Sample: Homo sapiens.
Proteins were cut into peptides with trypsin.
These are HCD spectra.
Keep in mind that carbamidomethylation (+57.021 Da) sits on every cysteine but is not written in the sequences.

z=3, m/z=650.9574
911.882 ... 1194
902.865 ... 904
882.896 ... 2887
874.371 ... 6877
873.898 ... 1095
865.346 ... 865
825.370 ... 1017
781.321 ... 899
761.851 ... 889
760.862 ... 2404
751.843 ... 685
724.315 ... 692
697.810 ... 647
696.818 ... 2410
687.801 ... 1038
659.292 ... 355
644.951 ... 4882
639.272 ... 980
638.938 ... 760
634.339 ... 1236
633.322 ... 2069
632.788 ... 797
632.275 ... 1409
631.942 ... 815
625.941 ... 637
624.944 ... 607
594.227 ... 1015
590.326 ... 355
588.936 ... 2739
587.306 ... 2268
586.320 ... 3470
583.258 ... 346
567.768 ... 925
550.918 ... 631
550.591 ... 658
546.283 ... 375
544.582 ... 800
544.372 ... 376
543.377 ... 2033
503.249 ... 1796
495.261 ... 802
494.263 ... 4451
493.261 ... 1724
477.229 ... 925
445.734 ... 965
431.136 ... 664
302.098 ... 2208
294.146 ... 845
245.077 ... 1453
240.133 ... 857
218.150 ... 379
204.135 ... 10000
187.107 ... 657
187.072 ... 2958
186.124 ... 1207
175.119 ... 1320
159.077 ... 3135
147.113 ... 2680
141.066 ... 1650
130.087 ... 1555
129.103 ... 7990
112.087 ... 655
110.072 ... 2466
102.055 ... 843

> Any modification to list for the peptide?
No modifications to list.

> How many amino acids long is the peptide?
17 residues.

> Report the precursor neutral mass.
Taking the proton mass 1.00728 off the m/z and then multiplying by 3 gives 1949.850 Da.

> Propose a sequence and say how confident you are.
GEDEKEEEDRKETGDGK - 0.99

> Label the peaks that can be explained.
imm. E = 102.055, imm. R-NH3 = 112.087, y1-H2O = 129.103, y1-NH3 = 130.087, y1 = 147.113, a2 = 159.077, y2-H2O = 186.124, b2 = 187.072, y2-NH3 = 187.107, y2 = 204.135, int(ED) = 245.077, b3 = 302.098, b4 = 431.136, y8²⁺ = 445.734, y5 = 477.229, y9²⁺ = 503.249, y14³⁺ = 550.591, y10²⁺ = 567.768, y15³⁺ = 588.936, y16³⁺ = 631.942, y16³⁺ 13C = 632.275, precursor-H2O³⁺ = 644.951, y12-H2O²⁺ = 687.801, y12²⁺ = 696.818, y13-H2O²⁺ = 751.843, y13²⁺ = 760.862, y14²⁺ = 825.370, b15-H2O²⁺ = 865.346, y15-H2O²⁺ = 873.898, b15²⁺ = 874.371, y15²⁺ = 882.896, b16²⁺ = 902.865